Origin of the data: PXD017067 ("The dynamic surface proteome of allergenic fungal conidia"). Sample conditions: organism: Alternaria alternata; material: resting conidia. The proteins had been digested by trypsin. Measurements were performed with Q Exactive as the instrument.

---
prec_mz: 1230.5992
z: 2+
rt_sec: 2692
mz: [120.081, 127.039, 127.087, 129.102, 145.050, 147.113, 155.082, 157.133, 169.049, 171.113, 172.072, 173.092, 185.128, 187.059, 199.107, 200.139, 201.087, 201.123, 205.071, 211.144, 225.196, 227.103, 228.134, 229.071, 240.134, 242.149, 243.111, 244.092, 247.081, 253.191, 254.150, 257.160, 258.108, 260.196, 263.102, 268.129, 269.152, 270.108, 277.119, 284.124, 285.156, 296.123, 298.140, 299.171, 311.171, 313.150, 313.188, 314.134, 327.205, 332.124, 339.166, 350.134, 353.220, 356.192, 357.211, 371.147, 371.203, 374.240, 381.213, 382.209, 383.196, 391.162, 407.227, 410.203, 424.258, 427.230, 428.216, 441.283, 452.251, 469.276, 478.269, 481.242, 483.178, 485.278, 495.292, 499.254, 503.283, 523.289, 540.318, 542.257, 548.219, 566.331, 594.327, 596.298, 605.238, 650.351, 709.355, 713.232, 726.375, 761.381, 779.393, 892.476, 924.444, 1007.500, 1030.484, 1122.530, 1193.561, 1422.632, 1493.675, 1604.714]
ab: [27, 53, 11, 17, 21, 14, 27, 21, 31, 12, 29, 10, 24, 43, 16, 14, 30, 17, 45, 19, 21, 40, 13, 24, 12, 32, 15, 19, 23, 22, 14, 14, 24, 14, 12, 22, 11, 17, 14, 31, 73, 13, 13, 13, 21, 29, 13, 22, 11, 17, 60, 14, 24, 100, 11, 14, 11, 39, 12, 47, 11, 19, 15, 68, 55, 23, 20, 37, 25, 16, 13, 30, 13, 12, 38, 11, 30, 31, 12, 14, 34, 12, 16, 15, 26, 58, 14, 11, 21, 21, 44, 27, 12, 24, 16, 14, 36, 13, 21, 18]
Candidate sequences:
  ALNGLAADIQANDADDIEFENIK (0.99)
Elemental formula: C105H166N28O40; Theoretical neutral mass: 2459.1816 Da; Intensity explained: 43%; Observed mass: 2459.184 Da; Stretches of unproven order: A1-L2, A7-D8, I9-Q10, N12-D13
Annotated peaks: b4 356.192; internal-LNG 285.156; b4-17 339.166; y5 650.351; y6 779.393; y3 374.240; a5 441.283; y10 1193.561; internal-GLA 242.149; b6-17 523.289; y4 503.283; y7 892.476; F immonium 120.081; b5-17 452.251; y8 1007.500; b2 185.128; internal-AAD 258.108; internal-IQAN 427.230; b8 726.375; y13 1493.675; a2 157.133; y6-18 761.381; internal-ADIQ 428.216; internal-FEN 391.162; y14-17 1604.714; y1-18 129.102; b5 469.276; b7-17 594.327; b8-17 709.355; y1 147.113; y2 260.196; y9 1122.530; internal-IQA 313.188; b3 299.171; y12 1422.632; b6 540.318; y3-17 357.211